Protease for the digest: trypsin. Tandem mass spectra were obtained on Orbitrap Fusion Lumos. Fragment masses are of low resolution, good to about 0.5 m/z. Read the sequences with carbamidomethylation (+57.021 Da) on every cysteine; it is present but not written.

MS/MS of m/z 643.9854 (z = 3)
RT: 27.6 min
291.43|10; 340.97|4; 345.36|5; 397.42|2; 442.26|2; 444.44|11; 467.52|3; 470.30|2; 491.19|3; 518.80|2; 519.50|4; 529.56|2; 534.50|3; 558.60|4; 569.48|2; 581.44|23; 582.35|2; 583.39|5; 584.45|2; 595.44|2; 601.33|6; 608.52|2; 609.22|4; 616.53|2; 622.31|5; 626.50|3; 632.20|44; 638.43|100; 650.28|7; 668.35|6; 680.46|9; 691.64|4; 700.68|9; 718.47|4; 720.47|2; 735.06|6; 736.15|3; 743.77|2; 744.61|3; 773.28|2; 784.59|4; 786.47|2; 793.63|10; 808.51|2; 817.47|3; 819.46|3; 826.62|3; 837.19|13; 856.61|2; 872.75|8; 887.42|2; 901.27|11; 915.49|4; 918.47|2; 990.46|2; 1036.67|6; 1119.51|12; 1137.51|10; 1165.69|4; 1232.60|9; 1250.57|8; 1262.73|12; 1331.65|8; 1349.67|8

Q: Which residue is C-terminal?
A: It is arginine (R).

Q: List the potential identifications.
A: EGASDAHPEGGEIVHVIGR
ID confidence: very strong

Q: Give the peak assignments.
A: 638.43 is p-18^3, 632.20 is y12^2, 581.44 is y5, 837.19 is y16^2, 1119.51 is b12-18, 1262.73 is y12, 901.27 is y18^2, 444.44 is y4, 1137.51 is b12, 291.43 is y5^2, 680.46 is y6, 1232.60 is b13-18, 700.68 is y13^2, 1331.65 is b14-18, 1349.67 is b14, 872.75 is y17^2, 1250.57 is b13, 650.28 is b7-18, 668.35 is b7, 1036.67 is y10, 583.39 is y11^2, 1165.69 is y11, 990.46 is b11-18, 442.26 is b5-18, 569.48 is b12^2, 397.42 is y7^2, 582.35 is y5+i, 518.80 is y10^2

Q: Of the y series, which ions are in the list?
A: y4, y5, y6, y7, y10, y11, y12, y13, y16, y17 and y18.

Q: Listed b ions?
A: b7, b12, b13 and b14.